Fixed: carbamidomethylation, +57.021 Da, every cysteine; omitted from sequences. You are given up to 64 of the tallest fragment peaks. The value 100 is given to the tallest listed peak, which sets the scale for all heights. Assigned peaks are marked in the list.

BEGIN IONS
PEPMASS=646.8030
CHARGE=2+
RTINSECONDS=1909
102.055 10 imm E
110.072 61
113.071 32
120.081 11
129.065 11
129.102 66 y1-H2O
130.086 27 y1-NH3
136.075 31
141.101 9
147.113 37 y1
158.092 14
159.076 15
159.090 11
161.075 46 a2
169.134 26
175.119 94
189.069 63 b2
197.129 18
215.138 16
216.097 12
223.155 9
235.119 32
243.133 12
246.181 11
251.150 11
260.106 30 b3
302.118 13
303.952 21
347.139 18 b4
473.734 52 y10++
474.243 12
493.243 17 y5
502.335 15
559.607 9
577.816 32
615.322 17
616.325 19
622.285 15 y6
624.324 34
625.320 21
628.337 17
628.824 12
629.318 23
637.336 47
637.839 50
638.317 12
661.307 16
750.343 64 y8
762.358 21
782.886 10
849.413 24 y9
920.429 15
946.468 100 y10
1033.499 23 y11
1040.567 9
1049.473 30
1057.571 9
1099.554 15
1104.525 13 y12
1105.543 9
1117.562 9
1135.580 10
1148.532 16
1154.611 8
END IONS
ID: GMASPVGAEGGMTK
Est. probability: 99%
Runners-up: none in contention
Mods: none; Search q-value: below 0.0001; From protein: Nebulin-related-anchoring protein (Nrap, Q80XB4); Precursor neutral mass: 1291.591 Da; Order taken from the database: G1-M2, G7-A8, G10-T13

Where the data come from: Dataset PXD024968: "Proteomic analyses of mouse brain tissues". The sample under study is from Mus musculus. Digestion enzyme: trypsin. Acquired on Q Exactive HF with HCD.